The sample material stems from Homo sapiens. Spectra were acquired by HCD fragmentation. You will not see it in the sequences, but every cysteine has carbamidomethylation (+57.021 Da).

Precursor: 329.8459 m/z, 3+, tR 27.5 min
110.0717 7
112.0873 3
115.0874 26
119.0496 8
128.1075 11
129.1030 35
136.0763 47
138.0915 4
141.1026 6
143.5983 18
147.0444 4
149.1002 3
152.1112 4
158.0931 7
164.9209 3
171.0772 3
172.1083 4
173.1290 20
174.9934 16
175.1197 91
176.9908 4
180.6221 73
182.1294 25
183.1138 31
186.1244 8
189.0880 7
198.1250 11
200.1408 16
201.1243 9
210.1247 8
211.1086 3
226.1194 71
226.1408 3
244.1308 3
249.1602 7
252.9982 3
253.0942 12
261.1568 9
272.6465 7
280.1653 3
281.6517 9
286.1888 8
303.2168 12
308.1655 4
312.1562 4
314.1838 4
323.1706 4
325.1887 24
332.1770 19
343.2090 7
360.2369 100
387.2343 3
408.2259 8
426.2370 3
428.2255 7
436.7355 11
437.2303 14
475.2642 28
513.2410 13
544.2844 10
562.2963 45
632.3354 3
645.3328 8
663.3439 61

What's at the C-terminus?
Arginine, symbol R.

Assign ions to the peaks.
- y1, 175.1197
- y2, 303.2168
- y2(2+), 152.1112
- y3, 360.2369
- y3(2+), 180.6221
- y4, 475.2642
- y5, 562.2963
- y5(2+), 281.6517
- y6, 663.3439
- y6(2+), 332.1770
- b2, 226.1194
- b3, 325.1887
- b4, 426.2370
- y1-17, 158.0931
- y2-17, 286.1888
- y2-17(2+), 143.5983
- y3-17, 343.2090
- y3-17(2+), 172.1083
- y5-18, 544.2844
- y5-18(2+), 272.6465
- y6-18, 645.3328
- y6-18(2+), 323.1706
- y8-18(2+), 436.7355
- y8-17(2+), 437.2303
- b3-17, 308.1655
- b4-18, 408.2259
- a2, 198.1250
- internal TS-18, 171.0772
- internal VT-28, 173.1290
- internal VT-18, 183.1138
- internal GK, 186.1244
- internal TS, 189.0880
- internal VT, 201.1243
- imm R-17, 112.0873

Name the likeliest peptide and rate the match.
PQVTSDGKR
Confidence: 99%
Lower-ranked matches: -